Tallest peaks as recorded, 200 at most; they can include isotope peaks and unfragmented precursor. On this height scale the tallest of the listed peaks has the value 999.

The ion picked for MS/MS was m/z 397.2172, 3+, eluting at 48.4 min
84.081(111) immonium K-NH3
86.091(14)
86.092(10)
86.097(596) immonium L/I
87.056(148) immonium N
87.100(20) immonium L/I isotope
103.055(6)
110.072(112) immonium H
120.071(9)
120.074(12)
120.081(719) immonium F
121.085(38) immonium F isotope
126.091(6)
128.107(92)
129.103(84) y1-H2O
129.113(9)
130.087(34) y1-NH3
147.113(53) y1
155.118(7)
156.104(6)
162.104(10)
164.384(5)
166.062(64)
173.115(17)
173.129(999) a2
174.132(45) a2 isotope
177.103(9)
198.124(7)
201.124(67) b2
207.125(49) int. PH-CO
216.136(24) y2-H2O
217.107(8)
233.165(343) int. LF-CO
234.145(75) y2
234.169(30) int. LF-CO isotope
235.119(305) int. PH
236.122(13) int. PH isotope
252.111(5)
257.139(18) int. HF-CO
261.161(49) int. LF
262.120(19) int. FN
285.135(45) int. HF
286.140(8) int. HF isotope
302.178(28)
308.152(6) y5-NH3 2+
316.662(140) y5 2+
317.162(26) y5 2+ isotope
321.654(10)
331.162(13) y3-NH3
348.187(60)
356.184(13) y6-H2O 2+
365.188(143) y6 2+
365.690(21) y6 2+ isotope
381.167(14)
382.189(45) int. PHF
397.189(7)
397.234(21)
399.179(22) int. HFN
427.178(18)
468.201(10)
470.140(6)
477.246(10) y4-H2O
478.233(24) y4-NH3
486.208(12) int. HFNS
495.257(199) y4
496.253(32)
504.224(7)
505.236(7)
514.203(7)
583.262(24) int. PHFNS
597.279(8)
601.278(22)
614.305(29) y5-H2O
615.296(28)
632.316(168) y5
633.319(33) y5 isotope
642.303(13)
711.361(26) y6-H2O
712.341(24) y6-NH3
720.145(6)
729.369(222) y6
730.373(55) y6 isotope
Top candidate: SLFLPHFNSK, probability 99%
Modified residues: none; Monoisotopic mass: 1188.6291 Da; Error: +0.5 ppm; Backbone bonds with an ion: 6 of 9; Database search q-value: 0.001; Observed mass: 1188.630 Da; Stretches of unproven order: S1-L2, F3-L4, F7-N8

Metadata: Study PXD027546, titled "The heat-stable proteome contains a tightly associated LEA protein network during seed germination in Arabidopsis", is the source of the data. The material is from Arabidopsis thaliana. Sample conditions: strain: Col-0; genotype: wild type; extract: heat-stable protein fraction. Digest: trypsin. The mass spectrometer used was Q Exactive HF, with HCD as the fragmentation method.